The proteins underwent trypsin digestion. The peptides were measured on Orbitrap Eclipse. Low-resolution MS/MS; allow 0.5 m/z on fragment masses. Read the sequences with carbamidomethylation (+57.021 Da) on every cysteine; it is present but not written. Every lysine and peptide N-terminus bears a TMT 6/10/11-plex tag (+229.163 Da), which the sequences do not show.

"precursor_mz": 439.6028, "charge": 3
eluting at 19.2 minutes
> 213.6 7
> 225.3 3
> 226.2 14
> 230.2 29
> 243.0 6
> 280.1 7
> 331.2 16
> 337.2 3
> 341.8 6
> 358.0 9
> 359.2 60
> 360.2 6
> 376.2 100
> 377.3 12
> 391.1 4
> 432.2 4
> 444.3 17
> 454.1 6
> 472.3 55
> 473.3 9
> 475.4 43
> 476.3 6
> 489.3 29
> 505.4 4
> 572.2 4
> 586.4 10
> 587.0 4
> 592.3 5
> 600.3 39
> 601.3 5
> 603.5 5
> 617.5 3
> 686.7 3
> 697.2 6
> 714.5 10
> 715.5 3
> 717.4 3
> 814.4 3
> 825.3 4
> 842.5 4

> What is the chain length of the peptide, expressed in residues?
It has 7 residues.

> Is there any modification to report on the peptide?
No modifications to list.

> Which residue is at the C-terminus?
Lysine, written K.

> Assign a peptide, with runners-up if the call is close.
ELQNQVK
Confidence in the match: 99%

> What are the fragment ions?
331.2	a1
358.0	b4++
359.2	b1 or y4++
376.2	y1
377.3	y1 isotope
444.3	a2
472.3	b2
473.3	b2 isotope
475.4	y2
476.3	y2 isotope
586.4	y3-NH3
600.3	b3
601.3	b3 isotope
603.5	y3
714.5	b4
715.5	b4 isotope
717.4	y4
842.5	b5

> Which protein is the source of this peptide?
Keratin, type I cytoskeletal 20 (Krt20, Q9D312), residues 133 to 139.

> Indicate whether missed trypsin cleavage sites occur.
No site was missed.

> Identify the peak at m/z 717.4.
At m/z 717.4: y4, corresponding to the last 4 residues (NQVK), charge 1+.